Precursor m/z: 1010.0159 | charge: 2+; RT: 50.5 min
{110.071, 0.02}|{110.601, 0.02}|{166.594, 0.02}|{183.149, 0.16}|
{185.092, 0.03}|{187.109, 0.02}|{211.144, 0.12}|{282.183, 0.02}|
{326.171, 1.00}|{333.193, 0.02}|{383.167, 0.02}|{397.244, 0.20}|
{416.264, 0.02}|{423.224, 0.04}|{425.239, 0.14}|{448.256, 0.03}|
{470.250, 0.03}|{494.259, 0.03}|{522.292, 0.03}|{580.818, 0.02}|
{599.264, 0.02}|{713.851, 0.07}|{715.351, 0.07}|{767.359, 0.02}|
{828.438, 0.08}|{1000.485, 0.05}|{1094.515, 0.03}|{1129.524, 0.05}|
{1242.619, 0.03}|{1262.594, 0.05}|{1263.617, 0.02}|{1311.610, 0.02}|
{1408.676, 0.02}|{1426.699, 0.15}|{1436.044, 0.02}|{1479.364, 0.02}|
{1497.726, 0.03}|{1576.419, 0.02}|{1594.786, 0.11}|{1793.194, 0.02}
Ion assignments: 333.193 is y2 +WK | 470.250 is y3 +H | 715.351 is y6 +GST | 828.438 is y7 +L | 1000.485 is y9 +GD | 1129.524 is y10 +E | 1242.619 is y11 +L | 1426.699 is y13 +PS | 713.851 is y13++ | 1497.726 is y14 +A | 1594.786 is y15 +P | 211.144 is b2 +PL | 326.171 is b3 +D | 425.239 is b4 +V | 522.292 is b5 +P | 1408.676 is y13-H2O | 183.149 is a2 | 397.244 is a4 | 185.092 is int PS | 383.167 is int GSTH | 599.264 is int PSLEGD | 110.071 is immonium H
Best match: PLDVPAPSLEGDLGSTHWK, 99%
Elemental formula: C91H139N23O29 | Monoisotopic mass: 2018.0109 Da | Precursor error: +3.1 ppm | Explained intensity: 85% | Backbone bonds with an ion: 12 of 18 | Protein's organism: Homo sapiens | Neutral mass: 2018.017 Da

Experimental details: Taxonomy: Homo sapiens. Experimental condition: clinical group: histologically normal; time: adult; material: esophagus; extract: basic reversed-phase peptide fractionation; method: basic reversed-phase fractionation, LTQ Orbitrap Velos; fraction: 17. Proteolysis: trypsin. Ions fragmented via HCD.